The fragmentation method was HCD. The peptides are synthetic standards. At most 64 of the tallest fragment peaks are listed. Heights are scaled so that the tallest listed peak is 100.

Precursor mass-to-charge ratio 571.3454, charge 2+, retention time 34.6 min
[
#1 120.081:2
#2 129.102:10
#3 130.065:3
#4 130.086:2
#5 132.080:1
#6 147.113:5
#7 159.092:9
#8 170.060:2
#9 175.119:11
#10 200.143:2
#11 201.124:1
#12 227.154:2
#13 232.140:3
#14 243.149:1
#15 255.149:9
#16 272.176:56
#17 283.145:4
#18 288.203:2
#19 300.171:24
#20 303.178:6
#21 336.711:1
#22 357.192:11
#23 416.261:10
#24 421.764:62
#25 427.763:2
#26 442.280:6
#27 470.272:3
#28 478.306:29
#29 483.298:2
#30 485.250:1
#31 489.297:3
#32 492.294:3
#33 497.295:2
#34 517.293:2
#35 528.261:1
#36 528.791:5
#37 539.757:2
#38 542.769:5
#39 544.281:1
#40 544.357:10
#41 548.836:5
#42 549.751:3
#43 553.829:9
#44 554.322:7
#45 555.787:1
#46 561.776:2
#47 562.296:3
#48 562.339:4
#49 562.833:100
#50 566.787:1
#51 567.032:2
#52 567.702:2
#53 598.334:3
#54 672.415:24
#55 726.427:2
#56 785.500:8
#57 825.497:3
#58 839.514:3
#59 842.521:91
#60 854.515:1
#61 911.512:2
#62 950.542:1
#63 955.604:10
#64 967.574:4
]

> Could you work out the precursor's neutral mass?
Taking the proton mass 1.00728 off the m/z and then multiplying by 2 gives 1140.676 Da.

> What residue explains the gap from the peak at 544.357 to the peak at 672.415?
The separation is 128.058, consistent with glutamine (Q) at residue mass 128.059.

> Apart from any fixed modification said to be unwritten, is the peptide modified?
No, none.

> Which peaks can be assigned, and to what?
159.092 (imm. W), 175.119 (y1), 272.176 (a2), 300.171 (b2), 303.178 (y2), 336.711 (y5^2), 357.192 (b3), 416.261 (y3), 421.764 (y7^2), 442.280 (a4), 470.272 (b4), 478.306 (y8^2), 544.357 (y4), 562.339 (precursor-H2O^2), 562.833 (precursor-NH3^2), 598.334 (b5), 672.415 (y5), 726.427 (b6), 785.500 (y6), 825.497 (y7-NH3), 839.514 (b7), 842.521 (y7), 950.542 (b8-NH3), 955.604 (y8), 967.574 (b8)

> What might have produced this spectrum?
1. WLGLQKLQR | 0.99

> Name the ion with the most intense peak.
The peak at m/z 562.833 is the ion precursor-NH3^2, which here means the whole peptide after loss of ammonia.

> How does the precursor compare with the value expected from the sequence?
Calculated m/z 571.3457 implies an error of -0.5 ppm.

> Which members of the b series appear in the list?
b2, b3, b4, b5, b6, b7 and b8.

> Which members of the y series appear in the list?
y1, y2, y3, y4, y5, y6, y7 and y8.